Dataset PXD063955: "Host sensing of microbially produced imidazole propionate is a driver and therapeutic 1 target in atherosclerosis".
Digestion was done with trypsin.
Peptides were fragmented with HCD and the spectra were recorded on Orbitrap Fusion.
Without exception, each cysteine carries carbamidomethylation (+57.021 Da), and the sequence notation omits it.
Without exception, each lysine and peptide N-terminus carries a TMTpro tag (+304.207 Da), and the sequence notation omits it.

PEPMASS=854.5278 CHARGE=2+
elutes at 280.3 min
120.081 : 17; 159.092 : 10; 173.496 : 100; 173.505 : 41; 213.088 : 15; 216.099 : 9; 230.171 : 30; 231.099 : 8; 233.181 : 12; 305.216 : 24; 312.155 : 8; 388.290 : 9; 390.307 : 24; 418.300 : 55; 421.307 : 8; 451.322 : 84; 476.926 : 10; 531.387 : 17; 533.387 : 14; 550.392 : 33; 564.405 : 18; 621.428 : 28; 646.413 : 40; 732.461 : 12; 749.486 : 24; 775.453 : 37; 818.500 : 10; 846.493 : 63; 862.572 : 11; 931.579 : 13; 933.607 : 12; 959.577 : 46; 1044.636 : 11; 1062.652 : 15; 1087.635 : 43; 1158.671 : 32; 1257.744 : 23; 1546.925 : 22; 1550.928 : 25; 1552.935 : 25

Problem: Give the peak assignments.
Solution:
- y(1), 451.322
- y(2), 550.392
- y(3), 621.428
- y(4), 749.486
- y(5), 862.572
- y(6), 933.607
- y(7), 1062.652
- b(1), 418.300
- b(2), 531.387
- b(3), 646.413
- b(4), 775.453
- b(5), 846.493
- b(6), 959.577
- b(7), 1087.635
- b(8), 1158.671
- b(9), 1257.744
- y(4)-NH3, 732.461
- y(7)-H2O, 1044.636
- a(1), 390.307
- a(5), 818.500
- a(6), 931.579
- intact tag, 305.216

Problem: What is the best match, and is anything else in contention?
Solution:
  LLDEAIQAVK | 99%